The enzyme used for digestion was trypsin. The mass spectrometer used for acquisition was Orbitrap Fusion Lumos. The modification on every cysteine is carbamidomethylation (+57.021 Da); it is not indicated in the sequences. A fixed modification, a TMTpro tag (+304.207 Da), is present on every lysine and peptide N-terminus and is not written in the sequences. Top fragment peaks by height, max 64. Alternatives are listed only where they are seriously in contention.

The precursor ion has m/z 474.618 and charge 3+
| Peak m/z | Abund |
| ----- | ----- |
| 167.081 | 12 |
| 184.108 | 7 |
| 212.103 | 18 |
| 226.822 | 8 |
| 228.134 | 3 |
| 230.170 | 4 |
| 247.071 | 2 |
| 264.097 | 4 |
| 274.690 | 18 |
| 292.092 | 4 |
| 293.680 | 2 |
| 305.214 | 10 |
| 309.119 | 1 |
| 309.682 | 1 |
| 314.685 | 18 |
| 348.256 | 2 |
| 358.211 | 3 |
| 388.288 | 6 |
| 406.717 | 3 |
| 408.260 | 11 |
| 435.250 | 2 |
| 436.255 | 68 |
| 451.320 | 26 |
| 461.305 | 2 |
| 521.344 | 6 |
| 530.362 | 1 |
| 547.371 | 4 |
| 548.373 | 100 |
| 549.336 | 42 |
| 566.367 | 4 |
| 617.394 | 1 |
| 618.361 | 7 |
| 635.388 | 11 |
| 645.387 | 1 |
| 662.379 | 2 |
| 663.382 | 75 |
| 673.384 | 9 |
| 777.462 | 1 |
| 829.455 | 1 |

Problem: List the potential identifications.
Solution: MINPNPK (prob. 99%)

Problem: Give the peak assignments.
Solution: int(NP-CO) at 184.108, int(NP) at 212.103, int(IN) at 228.134, y2²⁺ at 274.690, whole tag at 305.214, a1 at 408.260, b1 at 436.255, y1 at 451.320, a2 at 521.344, y2-H2O at 530.362, y2 at 548.373, b2 at 549.336, a3 at 635.388, y3-NH3 at 645.387, b3 at 663.382

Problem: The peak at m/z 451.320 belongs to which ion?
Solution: You are looking at y1 at m/z 451.320, which corresponds to the last residue (K), charge 1+.

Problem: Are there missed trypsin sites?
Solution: Count: 0.